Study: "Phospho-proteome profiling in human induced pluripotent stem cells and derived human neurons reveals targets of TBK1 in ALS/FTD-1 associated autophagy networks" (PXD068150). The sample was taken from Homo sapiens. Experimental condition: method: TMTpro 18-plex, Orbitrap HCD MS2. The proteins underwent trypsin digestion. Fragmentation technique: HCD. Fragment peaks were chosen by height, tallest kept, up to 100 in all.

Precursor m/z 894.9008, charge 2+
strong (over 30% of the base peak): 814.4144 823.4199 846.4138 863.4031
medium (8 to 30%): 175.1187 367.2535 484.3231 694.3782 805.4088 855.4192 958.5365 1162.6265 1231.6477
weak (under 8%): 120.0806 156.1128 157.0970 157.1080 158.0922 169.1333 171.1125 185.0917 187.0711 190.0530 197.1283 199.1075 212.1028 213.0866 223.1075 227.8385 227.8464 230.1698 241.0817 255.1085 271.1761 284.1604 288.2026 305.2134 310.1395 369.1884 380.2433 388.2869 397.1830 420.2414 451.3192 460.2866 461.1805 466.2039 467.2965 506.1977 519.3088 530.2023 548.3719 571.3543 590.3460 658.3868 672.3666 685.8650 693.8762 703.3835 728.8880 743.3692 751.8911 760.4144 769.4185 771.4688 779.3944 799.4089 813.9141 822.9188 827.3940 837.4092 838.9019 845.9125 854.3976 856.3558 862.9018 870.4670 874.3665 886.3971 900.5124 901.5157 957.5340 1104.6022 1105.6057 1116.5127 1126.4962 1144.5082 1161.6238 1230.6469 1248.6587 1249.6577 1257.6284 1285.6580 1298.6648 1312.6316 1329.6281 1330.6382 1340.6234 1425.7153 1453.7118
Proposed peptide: [Acetyl]-M[Oxidation]DRS[Phospho]GFGEISSPVIR
Match probability: 0.99
Other candidates: none found
Elemental formula: C72H118N21O28PS | Calculated mass: 1787.7914 Da | Explained intensity: 18% | Source protein: Nuclear pore complex protein Nup107 (NUP107, P57740) | Position in protein: 1-15 | Organism: Homo sapiens | Neutral mass: 1787.787 Da
Peak annotations: y1 175.12, y2 288.20, y4 484.32, y5 571.35, y6 658.39, y7 771.47, y8 900.51, y9 957.53, y10 1104.60, y11 1161.62, b1 190.05, b3 461.18, y1-H2O 157.11, y1-NH3 158.09, y2-NH3 271.18, y4-NH3 467.30, y12-H3PO4 1230.65, y13-H3PO4++ 693.88, b2-CH4SO 241.08, b3-CH4SO 397.18, b4-H3PO4 530.20, parent-H3PO4++ 845.91, parent-CH4SO++ 862.90, imm(F) 120.08